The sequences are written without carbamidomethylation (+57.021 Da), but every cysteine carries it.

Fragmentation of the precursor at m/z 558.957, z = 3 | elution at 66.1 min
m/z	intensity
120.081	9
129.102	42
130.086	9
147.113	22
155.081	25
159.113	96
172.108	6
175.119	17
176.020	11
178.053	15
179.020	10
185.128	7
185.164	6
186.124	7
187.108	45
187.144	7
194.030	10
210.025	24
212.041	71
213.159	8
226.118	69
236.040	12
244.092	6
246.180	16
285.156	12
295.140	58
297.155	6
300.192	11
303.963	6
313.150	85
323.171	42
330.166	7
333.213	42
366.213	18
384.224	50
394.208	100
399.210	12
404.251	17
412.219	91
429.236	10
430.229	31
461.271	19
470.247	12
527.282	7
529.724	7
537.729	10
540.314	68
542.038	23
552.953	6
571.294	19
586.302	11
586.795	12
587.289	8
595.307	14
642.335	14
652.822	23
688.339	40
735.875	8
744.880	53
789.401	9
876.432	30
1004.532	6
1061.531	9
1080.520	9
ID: SVLADQGKSFATASHR
Confidence: almost certain, 99%
Next best: none close
PTMs: none
Elemental formula: C71H115N23O24
Monoisotopic mass: 1673.8485 Da
Intensity explained: 29%
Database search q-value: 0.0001
Observed mass: 1673.849 Da
Order taken from the database: S1-V2, Q6-G7, S14-H15
Fragment matches: 175.12 = y1, 399.21 = y3, 470.25 = y4, 571.29 = y5, 642.34 = y6, 789.40 = y7, 876.43 = y8, 1004.53 = y9, 595.31 = y11^2, 652.82 = y12^2, 688.34 = y13^2, 744.88 = y14^2, 187.11 = b2, 300.19 = b3, 586.30 = y11-H2O^2, 586.80 = y11-NH3^2, 735.88 = y14-H2O^2, 159.11 = a2, 552.95 = p-H2O^3, 120.08 = immonium F

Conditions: Organisms in this study: Homo sapiens and Mus musculus. Peptides were produced with trypsin as the protease. The peptides were measured on Q Exactive.